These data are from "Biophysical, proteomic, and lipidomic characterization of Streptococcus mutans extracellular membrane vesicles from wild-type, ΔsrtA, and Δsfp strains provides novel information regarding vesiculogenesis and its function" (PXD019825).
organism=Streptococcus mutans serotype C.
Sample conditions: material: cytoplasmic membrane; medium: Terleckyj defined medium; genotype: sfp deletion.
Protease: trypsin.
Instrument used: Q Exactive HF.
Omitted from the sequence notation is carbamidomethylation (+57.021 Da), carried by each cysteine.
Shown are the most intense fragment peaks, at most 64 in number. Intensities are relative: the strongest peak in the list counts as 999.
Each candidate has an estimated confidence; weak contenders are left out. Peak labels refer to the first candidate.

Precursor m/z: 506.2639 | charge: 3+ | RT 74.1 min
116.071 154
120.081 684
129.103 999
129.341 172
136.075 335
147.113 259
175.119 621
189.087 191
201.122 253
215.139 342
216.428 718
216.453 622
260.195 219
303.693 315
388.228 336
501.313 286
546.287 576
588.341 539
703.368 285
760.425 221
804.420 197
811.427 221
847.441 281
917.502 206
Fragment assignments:
y1: 175.119
y3: 388.228
y4: 501.313
y5: 588.341
y6: 703.368
y7: 804.420
y8: 917.502
Rank 1: SGMNPLITN[Deamidated]SLVNR (prob. 0.99)
Mass error: -1.1 ppm
Explained intensity: 27%
Order not shown by the fragments: S1-L6, V12-N13